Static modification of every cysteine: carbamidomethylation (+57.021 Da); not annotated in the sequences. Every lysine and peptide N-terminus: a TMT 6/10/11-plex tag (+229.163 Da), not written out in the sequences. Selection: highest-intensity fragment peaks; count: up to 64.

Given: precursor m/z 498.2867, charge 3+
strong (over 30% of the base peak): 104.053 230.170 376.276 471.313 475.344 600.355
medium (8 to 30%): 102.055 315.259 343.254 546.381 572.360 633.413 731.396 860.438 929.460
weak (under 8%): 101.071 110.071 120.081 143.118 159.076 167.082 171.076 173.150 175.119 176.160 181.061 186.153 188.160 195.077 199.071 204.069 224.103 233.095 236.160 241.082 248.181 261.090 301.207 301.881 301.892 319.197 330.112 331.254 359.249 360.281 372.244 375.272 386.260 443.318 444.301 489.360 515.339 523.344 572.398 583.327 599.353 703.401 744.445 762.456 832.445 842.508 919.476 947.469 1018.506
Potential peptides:
- LQEMESAVK [secure]
Matched intensity: 86%; Bonds covered: 8 of 8; Protein: Myosin-9 (Myh9, Q8VDD5); Measured neutral mass: 1491.838 Da; Order not fixed by the main ion series: none
Interpreted peaks: b3 600.355; y1 376.276; y2 475.344; whole tag 230.170; b2 471.313; imm(M) 104.053; a3 572.360; y4 633.413; b1 343.254; b4 731.396; imm(E) 102.055; y3 546.381; b5 860.438; b6-18 929.460; a1 315.259; a4 703.401; a2 443.318; b6 947.469; a5 832.445; int. SA 159.076; y5 762.456; y5-18 744.445; int. EM 261.090; imm(Q) 101.071; b3-17 583.327; y1-17 359.249; int. EM-28 233.095; b7 1018.506; a6 919.476

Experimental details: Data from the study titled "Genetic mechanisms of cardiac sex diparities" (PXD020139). Species sampled: Mus musculus. Cleaved with trypsin. Instrument: Q Exactive HF; fragmentation: HCD.